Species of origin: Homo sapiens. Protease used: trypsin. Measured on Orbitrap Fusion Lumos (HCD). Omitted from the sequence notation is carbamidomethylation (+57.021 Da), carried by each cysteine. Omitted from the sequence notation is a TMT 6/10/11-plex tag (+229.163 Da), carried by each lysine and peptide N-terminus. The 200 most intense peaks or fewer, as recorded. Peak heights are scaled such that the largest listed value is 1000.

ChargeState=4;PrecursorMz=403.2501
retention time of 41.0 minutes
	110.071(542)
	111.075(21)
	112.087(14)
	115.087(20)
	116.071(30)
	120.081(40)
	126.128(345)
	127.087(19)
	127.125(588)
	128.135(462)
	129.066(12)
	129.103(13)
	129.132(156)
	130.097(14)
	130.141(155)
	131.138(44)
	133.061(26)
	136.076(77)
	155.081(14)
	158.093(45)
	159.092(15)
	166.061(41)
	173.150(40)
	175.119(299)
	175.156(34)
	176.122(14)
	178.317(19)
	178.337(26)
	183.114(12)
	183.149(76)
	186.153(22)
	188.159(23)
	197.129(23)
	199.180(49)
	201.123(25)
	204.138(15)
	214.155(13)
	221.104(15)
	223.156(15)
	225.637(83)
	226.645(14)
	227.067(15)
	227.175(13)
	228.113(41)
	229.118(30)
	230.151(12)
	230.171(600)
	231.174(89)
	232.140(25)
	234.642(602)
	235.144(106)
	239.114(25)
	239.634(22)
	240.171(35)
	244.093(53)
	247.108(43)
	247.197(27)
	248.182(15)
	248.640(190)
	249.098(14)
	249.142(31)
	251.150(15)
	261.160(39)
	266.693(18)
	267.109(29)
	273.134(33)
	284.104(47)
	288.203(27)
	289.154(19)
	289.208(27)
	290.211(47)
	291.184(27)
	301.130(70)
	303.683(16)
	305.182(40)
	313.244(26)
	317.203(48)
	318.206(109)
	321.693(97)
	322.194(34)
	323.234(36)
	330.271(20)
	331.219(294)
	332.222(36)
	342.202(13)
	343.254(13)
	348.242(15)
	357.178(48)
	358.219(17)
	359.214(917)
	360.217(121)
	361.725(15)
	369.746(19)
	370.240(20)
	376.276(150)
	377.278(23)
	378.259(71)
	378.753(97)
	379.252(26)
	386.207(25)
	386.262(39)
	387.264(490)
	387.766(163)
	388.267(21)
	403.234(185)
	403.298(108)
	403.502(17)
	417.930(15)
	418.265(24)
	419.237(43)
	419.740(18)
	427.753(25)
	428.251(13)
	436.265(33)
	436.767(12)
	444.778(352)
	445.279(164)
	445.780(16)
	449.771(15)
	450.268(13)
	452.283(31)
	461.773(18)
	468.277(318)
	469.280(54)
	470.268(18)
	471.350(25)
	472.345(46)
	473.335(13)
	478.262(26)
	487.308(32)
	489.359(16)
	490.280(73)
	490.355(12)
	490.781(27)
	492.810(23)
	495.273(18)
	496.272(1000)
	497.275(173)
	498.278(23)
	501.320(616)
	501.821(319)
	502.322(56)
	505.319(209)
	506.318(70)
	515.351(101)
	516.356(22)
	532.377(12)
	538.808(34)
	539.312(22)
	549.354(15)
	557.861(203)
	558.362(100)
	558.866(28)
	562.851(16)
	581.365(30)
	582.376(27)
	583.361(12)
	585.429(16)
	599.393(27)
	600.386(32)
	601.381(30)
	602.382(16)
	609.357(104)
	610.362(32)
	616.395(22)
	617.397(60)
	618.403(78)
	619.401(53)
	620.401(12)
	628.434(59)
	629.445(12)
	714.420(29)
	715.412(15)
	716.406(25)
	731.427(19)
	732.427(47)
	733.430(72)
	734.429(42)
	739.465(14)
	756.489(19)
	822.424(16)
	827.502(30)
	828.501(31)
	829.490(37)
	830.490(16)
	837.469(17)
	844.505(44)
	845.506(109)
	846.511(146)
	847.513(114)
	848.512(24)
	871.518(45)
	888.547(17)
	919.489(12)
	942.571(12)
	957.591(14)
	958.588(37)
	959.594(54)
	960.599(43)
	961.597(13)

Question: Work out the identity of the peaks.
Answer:
- 175.119: y1 +R
- 532.377: y2 +K
- 266.693: y2^2
- 323.234: y3^2 +L
- 387.264: y4^2 +Q
- 888.547: y5 +D
- 444.778: y5^2
- 501.320: y6^2 +L
- 557.861: y7^2 +L
- 417.930: y8^3 +H
- 359.214: b1 +E
- 496.272: b2 +H
- 248.640: b2^2
- 609.357: b3 +L
- 305.182: b3^2
- 361.725: b4^2 +L
- 837.469: b5 +D
- 419.237: b5^2
- 158.093: y1-NH3
- 515.351: y2-NH3
- 628.434: y3-NH3
- 756.489: y4-NH3
- 378.753: y4-NH3^2
- 871.518: y5-NH3
- 436.265: y5-NH3^2
- 492.810: y6-NH3^2
- 549.354: y7-NH3^2
- 478.262: b2-H2O
- 239.634: b2-H2O^2
- 331.219: a1
- 468.277: a2
- 581.365: a3
- 199.180: internal-LL-CO
- 201.123: internal-LD-CO
- 223.156: internal-HL-CO
- 227.175: internal-LL
- 229.118: internal-LD
- 244.093: internal-DQ
- 251.150: internal-HL
- 342.202: internal-LLD
- 357.178: internal-LDQ
- 471.350: internal-LK
- 110.071: Imm-H
- 112.087: Imm-R-NH3
- 230.171: intact tag
- 126.128: reporter ion
- 127.125: reporter ion
- 128.135: reporter ion
- 129.132: reporter ion
- 130.141: reporter ion
- 131.138: reporter ion
- 111.075: Imm-H 13C
- 176.122: y1 13C
- 231.174: intact tag 13C
- 249.142: b2^2 13C
- 332.222: a1 13C
- 360.217: b1 13C
- 379.252: y4-NH3^2 13C
- 387.766: y4^2 13C
- 388.267: y4^2 13C2
- 419.740: b5^2 13C
- 436.767: y5-NH3^2 13C
- 445.279: y5^2 13C
- 445.780: y5^2 13C2
- 469.280: a2 13C
- 497.275: b2 13C
- 498.278: b2 13C2
- 501.821: y6^2 13C
- 502.322: y6^2 13C2
- 516.356: y2-NH3 13C
- 558.362: y7^2 13C
- 558.866: y7^2 13C2
- 610.362: b3 13C

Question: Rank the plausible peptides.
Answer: EHLLDQLKR
Est. probability: 0.99